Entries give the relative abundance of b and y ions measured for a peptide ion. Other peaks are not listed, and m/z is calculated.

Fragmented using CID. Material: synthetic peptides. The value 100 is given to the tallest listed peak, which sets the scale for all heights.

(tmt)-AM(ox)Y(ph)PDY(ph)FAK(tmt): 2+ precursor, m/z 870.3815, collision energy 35
301.207: 26 [b1]
376.276: 57 [y1]
447.313: 27 [y2]
448.243: 28 [b2]
525.249: 4 [y6(2+)]
594.381: 30 [y3]
691.272: 52 [b3]
720.281: 4 [y8(2+)]
788.325: 5 [b4]
837.411: 99 [y4]
903.352: 72 [b5]
952.438: 10 [y5]
1049.491: 100 [y6]
1146.382: 16 [b6]
1292.520: 19 [y7]
1293.450: 30 [b7]
1364.487: 31 [b8]
1439.556: 12 [y8]

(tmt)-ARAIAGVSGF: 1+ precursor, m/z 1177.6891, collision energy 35
457.308: 33 [b2]
528.346: 17 [b3]
641.430: 22 [b4]
650.351: 2 [y7]
712.467: 30 [b5]
721.388: 2 [y8]
769.488: 30 [b6]
868.557: 28 [b7]
877.489: 31 [y9]
955.589: 26 [b8]
1012.610: 100 [b9]

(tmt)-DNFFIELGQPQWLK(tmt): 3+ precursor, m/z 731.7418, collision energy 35
345.197: 5 [b1]
376.276: 55 [y1]
402.252: 3 [y4(2+)]
450.779: 100 [y5(2+)]
489.360: 55 [y2]
514.808: 9 [y6(2+)]
543.319: 6 [y7(2+)]
599.861: 12 [y8(2+)]
606.308: 6 [b3]
664.382: 16 [y9(2+)]
675.439: 41 [y3]
720.924: 12 [y10(2+)]
753.377: 12 [b4]
803.498: 6 [y4]
866.461: 20 [b5]
867.993: 3 [y12(2+)]
900.550: 86 [y5]
995.504: 39 [b6]
1028.609: 3 [y6]
1085.630: 8 [y7]
1108.588: 9 [b7]
1165.609: 5 [b8]
1293.668: 42 [b9]

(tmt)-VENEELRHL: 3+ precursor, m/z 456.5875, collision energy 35
132.102: 3 [y1]
213.135: 2 [y3(2+)]
269.161: 8 [y2]
269.677: 37 [y4(2+)]
329.239: 30 [b1]
334.198: 16 [y5(2+)]
398.719: 11 [y6(2+)]
425.262: 33 [y3]
458.281: 2 [b2]
520.262: 3 [y8(2+)]
538.346: 72 [y4]
550.301: 44 [b7(2+)]
572.324: 46 [b3]
618.830: 100 [b8(2+)]
667.389: 37 [y5]
701.367: 41 [b4]
796.431: 4 [y6]
830.409: 20 [b5]
943.493: 2 [b6]

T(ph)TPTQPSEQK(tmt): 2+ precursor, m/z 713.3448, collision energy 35
376.276: 11 [y1]
473.264: 8 [y6(2+)]
481.169: 3 [b4]
504.334: 10 [y2]
523.788: 1 [y7(2+)]
572.314: 100 [y8(2+)]
609.228: 13 [b5]
622.838: 7 [y9(2+)]
633.377: 17 [y3]
720.409: 2 [y4]
793.313: 2 [b7]
817.462: 83 [y5]
922.355: 1 [b8]
945.520: 4 [y6]
1046.568: 4 [y7]
1050.414: 2 [b9]
1143.621: 2 [y8]

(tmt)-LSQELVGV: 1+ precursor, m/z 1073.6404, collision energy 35
343.254: 2 [b1]
430.286: 2 [b2]
558.345: 5 [b3]
687.387: 35 [b4]
800.472: 63 [b5]
899.540: 100 [b6]
956.561: 23 [b7]